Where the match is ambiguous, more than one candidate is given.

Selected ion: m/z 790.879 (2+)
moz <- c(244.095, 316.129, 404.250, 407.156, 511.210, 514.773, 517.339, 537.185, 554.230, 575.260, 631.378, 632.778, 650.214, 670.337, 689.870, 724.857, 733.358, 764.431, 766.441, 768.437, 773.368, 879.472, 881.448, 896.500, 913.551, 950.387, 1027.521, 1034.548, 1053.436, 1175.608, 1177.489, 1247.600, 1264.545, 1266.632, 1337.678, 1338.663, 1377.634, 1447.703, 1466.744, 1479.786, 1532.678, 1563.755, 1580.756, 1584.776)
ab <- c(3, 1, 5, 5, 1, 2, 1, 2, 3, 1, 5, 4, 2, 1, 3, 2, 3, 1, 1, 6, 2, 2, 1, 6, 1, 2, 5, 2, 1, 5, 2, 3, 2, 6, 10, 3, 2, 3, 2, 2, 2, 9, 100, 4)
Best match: DQYFMQHNISLGK
Confidence: tentative
Alternative assignments: DQYFMQHNLSLGK (tentative)
These differ only by I and L, which have the same mass.
Peak annotations for the first candidate: 404.250 [y4], 517.339 [y5 +I], 631.378 [y6 +N], 768.437 [y7 +H], 896.500 [y8 +Q], 1027.521 [y9 +M], 1337.678 [y11 +YF], 733.358 [y12 2+ +Q], 244.095 [b2 +DQ], 407.156 [b3 +Y], 554.230 [b4 +F], 950.387 [b7 +MQH], 1177.489 [b9 +NI], 1264.545 [b10 +S], 632.778 [b10 2+], 1377.634 [b11 +L], 879.472 [y8-NH3], 1447.703 [y12-H2O], 724.857 [y12-NH3 2+], 1580.756 [precursor], 511.210 [int(MQHN)]

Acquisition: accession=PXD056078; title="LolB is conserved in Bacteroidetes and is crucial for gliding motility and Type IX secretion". The biological source of the sample is Flavobacterium johnsoniae. Proteins were cut into peptides with trypsin. The mass spectrometer used for acquisition was timsTOF Pro.